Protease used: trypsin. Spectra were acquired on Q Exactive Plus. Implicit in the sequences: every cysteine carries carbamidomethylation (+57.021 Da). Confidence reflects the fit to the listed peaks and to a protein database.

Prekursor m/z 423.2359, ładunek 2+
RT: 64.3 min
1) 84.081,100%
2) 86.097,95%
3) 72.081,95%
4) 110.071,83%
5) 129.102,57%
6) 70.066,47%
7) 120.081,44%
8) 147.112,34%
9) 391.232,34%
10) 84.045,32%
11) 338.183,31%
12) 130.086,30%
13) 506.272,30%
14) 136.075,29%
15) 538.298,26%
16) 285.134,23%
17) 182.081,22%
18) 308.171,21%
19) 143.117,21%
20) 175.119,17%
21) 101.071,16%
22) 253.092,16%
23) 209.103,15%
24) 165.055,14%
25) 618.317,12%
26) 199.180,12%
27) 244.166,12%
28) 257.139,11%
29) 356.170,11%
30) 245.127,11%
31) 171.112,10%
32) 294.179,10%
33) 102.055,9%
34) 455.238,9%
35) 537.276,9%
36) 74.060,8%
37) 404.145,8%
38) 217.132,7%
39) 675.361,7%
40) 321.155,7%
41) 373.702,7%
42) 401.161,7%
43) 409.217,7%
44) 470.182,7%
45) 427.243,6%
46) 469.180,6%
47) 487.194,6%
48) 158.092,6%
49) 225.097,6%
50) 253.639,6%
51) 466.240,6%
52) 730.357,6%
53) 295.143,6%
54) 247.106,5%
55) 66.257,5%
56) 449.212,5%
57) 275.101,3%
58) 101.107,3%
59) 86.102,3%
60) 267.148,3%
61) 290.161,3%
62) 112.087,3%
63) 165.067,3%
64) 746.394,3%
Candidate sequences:
- VAHFPFK, probability 0.99
Mods: none
Theoretical neutral mass: 844.4596 Da
Mass error: -2.7 ppm
Ion assignments:
1) 84.081,100% K-NH3 immonium
2) 86.097,95% unknown
3) 72.081,95% V immonium
4) 110.071,83% H immonium
5) 129.102,57% y1-H2O
6) 70.066,47% P immonium
7) 120.081,44% F immonium
8) 147.112,34% y1
9) 391.232,34% y3
10) 84.045,32% unknown
11) 338.183,31% y5^2
12) 130.086,30% y1-NH3
13) 506.272,30% unknown
14) 136.075,29% unknown
15) 538.298,26% y4
16) 285.134,23% internal-HF
17) 182.081,22% unknown
18) 308.171,21% b3
19) 143.117,21% a2
20) 175.119,17% unknown
21) 101.071,16% unknown
22) 253.092,16% unknown
23) 209.103,15% internal-AH
24) 165.055,14% unknown
25) 618.317,12% unknown
26) 199.180,12% unknown
27) 244.166,12% unknown
28) 257.139,11% internal-HF-CO
29) 356.170,11% internal-AHF
30) 245.127,11% internal-FP
31) 171.112,10% b2
32) 294.179,10% y2
33) 102.055,9% unknown
34) 455.238,9% b4
35) 537.276,9% unknown
36) 74.060,8% unknown
37) 404.145,8% unknown
38) 217.132,7% internal-FP-CO
39) 675.361,7% y5
40) 321.155,7% unknown
41) 373.702,7% y6^2
42) 401.161,7% unknown
43) 409.217,7% unknown
44) 470.182,7% unknown
45) 427.243,6% a4
46) 469.180,6% unknown
47) 487.194,6% unknown
48) 158.092,6% unknown
49) 225.097,6% unknown
50) 253.639,6% unknown
51) 466.240,6% unknown
52) 730.357,6% unknown
53) 295.143,6% unknown
54) 247.106,5% unknown
55) 66.257,5% unknown
56) 449.212,5% unknown
57) 275.101,3% unknown
58) 101.107,3% K immonium
59) 86.102,3% unknown
60) 267.148,3% unknown
61) 290.161,3% b3-H2O
62) 112.087,3% unknown
63) 165.067,3% unknown
64) 746.394,3% y6